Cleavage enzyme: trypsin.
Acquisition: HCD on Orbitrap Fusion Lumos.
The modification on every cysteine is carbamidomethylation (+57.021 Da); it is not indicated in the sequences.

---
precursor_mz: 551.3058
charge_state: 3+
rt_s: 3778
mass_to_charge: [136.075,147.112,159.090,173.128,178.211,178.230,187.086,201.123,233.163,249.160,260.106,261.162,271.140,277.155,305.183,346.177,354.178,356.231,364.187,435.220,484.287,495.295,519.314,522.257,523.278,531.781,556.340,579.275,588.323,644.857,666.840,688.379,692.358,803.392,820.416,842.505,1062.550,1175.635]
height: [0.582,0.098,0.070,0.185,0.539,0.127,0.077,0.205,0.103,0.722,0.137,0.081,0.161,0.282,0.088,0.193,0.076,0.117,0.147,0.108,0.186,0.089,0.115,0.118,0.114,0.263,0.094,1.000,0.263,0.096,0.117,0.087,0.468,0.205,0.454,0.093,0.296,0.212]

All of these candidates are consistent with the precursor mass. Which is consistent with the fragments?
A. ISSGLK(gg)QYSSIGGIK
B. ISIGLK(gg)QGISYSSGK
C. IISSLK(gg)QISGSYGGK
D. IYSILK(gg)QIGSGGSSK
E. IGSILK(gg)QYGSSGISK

Which one? D, IYSILK(gg)QIGSGGSSK. For the b and y ions, the match counts are 2 for A, 3 for B, 1 for C, 14 for D and 1 for E.

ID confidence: 0.99
Assignments: 136.075 = Y immonium, 147.112 = y1, 173.128 = internal-SI-CO, 201.123 = internal-SI, 249.160 = a2, 277.155 = b2, 346.177 = b3-H2O, 356.231 = internal-LK(gg), 364.187 = b3, 435.220 = y5, 484.287 = internal-LK(gg)Q, 522.257 = y6, 531.781 = y10^2, 579.275 = y7, 588.323 = y11^2, 644.857 = y12^2, 688.379 = y13^2, 692.358 = y8, 803.392 = y9-NH3, 820.416 = y9, 1062.550 = y10, 1175.635 = y11